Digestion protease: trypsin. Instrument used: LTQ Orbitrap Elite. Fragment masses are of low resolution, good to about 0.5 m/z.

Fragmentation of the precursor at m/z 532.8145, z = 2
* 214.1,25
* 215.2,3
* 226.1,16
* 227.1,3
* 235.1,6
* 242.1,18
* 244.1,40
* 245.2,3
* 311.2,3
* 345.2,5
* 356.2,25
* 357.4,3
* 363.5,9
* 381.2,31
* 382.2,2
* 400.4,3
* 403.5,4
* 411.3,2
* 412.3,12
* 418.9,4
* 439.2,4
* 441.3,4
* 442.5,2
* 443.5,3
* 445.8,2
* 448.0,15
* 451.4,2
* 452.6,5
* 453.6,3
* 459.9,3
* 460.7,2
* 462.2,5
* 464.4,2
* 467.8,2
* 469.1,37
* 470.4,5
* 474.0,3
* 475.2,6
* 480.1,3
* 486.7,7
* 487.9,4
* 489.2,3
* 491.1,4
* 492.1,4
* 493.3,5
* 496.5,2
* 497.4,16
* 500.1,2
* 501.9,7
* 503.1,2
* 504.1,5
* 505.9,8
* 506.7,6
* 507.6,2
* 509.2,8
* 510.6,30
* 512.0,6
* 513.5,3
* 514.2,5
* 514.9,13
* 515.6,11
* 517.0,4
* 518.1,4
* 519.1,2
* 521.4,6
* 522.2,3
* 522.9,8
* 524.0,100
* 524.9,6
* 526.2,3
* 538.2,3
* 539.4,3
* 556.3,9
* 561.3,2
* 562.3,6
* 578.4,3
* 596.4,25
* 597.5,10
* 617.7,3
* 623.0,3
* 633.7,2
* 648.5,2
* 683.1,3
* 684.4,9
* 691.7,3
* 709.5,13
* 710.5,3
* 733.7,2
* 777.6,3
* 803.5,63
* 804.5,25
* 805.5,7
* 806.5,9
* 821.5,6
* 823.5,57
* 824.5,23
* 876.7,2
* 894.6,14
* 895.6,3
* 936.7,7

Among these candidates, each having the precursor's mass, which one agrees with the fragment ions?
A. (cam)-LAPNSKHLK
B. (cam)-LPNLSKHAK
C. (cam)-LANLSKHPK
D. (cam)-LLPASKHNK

(C)

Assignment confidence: 0.90
Matched peaks: 214.1 is a2 | 226.1 is y2-H2O | 242.1 is b2 | 244.1 is y2 | 356.2 is b3 | 357.4 is b3 13C | 381.2 is y3 | 382.2 is y3 13C | 412.3 is y7++ | 448.0 is y8++ | 469.1 is b4 | 524.0 is precursor-H2O++ | 556.3 is b5 | 596.4 is y5 | 597.5 is y5 13C | 684.4 is b6 | 709.5 is y6 | 710.5 is y6 13C | 803.5 is b7-H2O | 806.5 is y7-NH3 | 821.5 is b7 | 823.5 is y7 | 824.5 is y7 13C | 894.6 is y8 | 895.6 is y8 13C